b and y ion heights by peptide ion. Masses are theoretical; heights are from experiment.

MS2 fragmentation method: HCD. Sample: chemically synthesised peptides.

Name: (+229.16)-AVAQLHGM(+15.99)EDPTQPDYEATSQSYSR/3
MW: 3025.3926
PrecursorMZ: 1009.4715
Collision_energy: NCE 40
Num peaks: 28
175.119 10 y1
262.151 4 y2
301.207 21 b1
400.276 22 b2
425.214 2 y3
425.261 18 b6^2
453.772 33 b7^2
471.313 35 b3
512.246 6 y4
527.289 6 b8^2
591.811 2 b9^2
599.371 100 b4
640.305 5 y5
649.324 9 b10^2
712.456 68 b5
727.337 8 y6
828.385 7 y7
849.514 10 b6
899.422 18 y8
906.536 5 b7
1028.464 8 y9
1191.528 31 y10
1297.641 1 b10
1306.555 6 y11
1403.607 36 y12
1531.666 2 y13
1632.714 2 y14
1729.766 9 y15

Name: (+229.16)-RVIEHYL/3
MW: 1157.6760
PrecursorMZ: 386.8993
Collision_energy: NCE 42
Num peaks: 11
132.102 11 y1
193.639 42 b1^2
243.174 22 b2^2
295.165 4 y2
299.716 27 b3^2
364.237 100 b4^2
386.271 33 b1
432.766 12 b5^2
485.340 14 b2
598.424 15 b3
727.466 32 b4

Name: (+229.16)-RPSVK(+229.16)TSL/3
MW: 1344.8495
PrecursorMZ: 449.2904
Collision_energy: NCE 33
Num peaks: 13
132.102 56 y1
193.639 74 b1^2
219.134 100 y2
285.682 14 b3^2
320.182 25 y3
386.271 62 b1
480.800 23 y7^2
513.845 27 b5^2
564.369 22 b6^2
669.424 23 b4
677.440 64 y4
863.540 19 y6
960.593 34 y7

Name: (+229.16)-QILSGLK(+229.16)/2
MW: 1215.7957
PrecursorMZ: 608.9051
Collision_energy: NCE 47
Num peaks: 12
358.229 100 b1
376.276 28 y1
471.313 33 b2
489.360 7 y2
546.381 14 y3
584.397 14 b3
633.413 18 y4
671.429 6 b4
728.450 6 b5
746.497 9 y5
841.534 1 b6
859.581 4 y6

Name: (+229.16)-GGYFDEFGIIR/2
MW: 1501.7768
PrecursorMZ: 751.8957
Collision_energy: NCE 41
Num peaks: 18
175.119 93 y1
287.192 16 b1
288.203 15 y2
344.213 20 b2
401.287 4 y3
458.309 10 y4
507.276 41 b3
605.377 39 y5
654.345 24 b4
734.420 74 y6
769.372 100 b5
849.446 6 y7
898.414 68 b6
996.515 7 y8
1045.483 20 b7
1102.504 50 b8
1215.588 5 b9
1216.600 8 y10

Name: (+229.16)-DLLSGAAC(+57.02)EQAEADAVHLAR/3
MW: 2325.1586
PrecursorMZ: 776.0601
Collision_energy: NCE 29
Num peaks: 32
175.119 21 y1
246.156 14 y2
248.653 6 y4^2
333.706 5 y6^2
345.197 8 b1
359.240 14 y3
391.219 4 y7^2
426.738 8 y8^2
458.281 15 b2
496.299 36 y4
526.778 5 y10^2
571.365 32 b3
595.367 16 y5
658.397 17 b4
666.405 37 y6
715.419 49 b5
735.344 5 y13^2
781.432 38 y7
786.456 87 b6
852.469 53 y8
857.493 100 b7
981.511 67 y9
991.492 4 y19^2
1017.524 32 b8
1052.548 68 y10
1076.531 6 b19^2
1146.566 30 b9
1180.607 25 y11
1274.625 17 b10
1309.650 15 y12
1345.662 5 b11
1469.680 6 y13

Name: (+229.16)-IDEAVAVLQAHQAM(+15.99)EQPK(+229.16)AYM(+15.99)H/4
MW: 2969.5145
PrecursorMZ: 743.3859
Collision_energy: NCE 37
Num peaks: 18
156.077 96 y1
303.112 21 y2
343.254 21 b1
458.281 21 b2
496.265 12 y6^2
658.361 75 b4
752.920 25 b12^2
757.429 62 b5
788.438 25 b13^2
812.110 12 b18^3
828.466 100 b6
894.471 25 y5
926.477 17 b15^2
927.535 79 b7
990.507 17 b16^2
991.523 25 y6
1040.619 21 b8
1168.677 12 b9

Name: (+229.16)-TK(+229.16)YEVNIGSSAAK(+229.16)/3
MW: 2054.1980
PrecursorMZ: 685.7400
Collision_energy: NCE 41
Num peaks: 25
331.218 11 b1
344.742 8 b2^2
376.276 51 y1
426.273 13 b3^2
447.313 35 y2
490.794 100 b4^2
518.350 22 y3
540.329 33 b5^2
597.350 95 b6^2
605.382 22 y4
653.892 10 b7^2
682.403 12 b8^2
688.476 6 b2
692.414 22 y5
725.919 5 b9^2
749.435 53 y6
769.435 4 b10^2
851.539 5 b3
862.520 8 y7
976.562 9 y8
980.582 11 b4
1075.631 2 y9
1079.650 4 b5
1193.693 6 b6
1204.673 2 y10